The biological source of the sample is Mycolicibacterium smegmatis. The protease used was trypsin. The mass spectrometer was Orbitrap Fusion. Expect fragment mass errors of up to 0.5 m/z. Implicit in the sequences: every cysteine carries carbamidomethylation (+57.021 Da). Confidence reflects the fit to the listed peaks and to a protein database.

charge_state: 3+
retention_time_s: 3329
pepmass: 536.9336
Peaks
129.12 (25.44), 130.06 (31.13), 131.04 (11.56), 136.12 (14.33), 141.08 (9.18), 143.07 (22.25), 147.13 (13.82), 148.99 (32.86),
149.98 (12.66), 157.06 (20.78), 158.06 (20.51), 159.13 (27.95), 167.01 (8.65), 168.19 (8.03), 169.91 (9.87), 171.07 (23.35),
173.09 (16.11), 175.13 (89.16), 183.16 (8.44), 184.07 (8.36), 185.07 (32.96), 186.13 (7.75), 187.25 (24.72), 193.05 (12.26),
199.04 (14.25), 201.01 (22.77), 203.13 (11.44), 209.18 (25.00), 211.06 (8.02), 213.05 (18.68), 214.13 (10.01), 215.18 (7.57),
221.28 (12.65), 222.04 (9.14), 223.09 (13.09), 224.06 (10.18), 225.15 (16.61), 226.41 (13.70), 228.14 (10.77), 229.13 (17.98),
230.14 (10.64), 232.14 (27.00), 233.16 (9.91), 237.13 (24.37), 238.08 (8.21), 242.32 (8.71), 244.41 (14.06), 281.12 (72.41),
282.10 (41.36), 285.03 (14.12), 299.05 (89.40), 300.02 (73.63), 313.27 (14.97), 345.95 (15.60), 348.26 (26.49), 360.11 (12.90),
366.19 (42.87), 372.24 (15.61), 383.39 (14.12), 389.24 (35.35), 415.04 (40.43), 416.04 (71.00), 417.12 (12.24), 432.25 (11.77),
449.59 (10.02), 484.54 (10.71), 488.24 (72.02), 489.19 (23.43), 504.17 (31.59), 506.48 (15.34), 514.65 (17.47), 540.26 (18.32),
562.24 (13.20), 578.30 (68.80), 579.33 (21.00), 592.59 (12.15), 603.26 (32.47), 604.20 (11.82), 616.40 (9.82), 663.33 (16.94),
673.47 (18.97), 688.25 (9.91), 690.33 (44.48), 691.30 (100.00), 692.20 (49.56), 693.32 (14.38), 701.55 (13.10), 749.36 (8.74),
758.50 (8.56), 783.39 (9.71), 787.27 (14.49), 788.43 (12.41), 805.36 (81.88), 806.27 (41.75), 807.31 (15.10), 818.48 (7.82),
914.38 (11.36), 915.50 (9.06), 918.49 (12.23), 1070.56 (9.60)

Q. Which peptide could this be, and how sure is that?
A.
1. HVEPDLLDSDVVDR: 99%

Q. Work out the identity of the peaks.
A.
| m/z | ion |
|---|---|
| 157.06 | y_1-H2O |
| 175.13 | y_1 |
| 209.18 | a_2 |
| 232.14 | b_4++ |
| 237.13 | b_2 |
| 366.19 | b_3 |
| 389.24 | y_3 |
| 488.24 | y_4 |
| 489.19 | y_4 13C |
| 504.17 | b_9++ |
| 578.30 | b_5 |
| 579.33 | b_5 13C |
| 603.26 | y_5 |
| 604.20 | y_5 13C |
| 663.33 | a_6 |
| 690.33 | y_6 |
| 691.30 | b_6 |
| 692.20 | b_6 13C |
| 805.36 | y_7 |
| 806.27 | y_7 13C |
| 918.49 | y_8 |

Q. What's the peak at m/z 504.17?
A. m/z 504.17 is b_9++: the first 9 residues (HVEPDLLDS), charge 2+.